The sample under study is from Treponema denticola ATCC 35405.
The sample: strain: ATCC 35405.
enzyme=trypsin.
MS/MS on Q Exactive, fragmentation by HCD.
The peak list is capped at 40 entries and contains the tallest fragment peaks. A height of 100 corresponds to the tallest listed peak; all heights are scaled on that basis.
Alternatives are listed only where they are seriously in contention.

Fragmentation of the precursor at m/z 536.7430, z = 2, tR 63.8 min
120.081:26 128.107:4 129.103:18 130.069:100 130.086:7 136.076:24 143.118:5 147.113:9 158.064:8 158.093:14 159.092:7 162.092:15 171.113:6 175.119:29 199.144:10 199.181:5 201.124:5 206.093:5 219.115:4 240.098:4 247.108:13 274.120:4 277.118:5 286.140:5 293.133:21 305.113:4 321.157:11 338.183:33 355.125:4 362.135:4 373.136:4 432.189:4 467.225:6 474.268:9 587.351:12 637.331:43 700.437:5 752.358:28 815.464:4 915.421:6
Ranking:
#1 (+26)-MYDGIEYR [probable]
Explained intensity: 64%; Backbone bonds with an ion: 6 of 7; Organism: Treponema denticola; Observed mass: 1071.471 Da
Interpreted peaks: 130.069 = a1; 637.331 = y5; 338.183 = y2; 175.119 = y1; 752.358 = y6; 136.076 = imm(Y); 293.133 = a2; 158.093 = y1-NH3; 321.157 = y2-NH3; 158.064 = b1; 467.225 = y3; 171.113 = GI internal; 915.421 = y7; 286.140 = DGI internal; 143.118 = GI-CO internal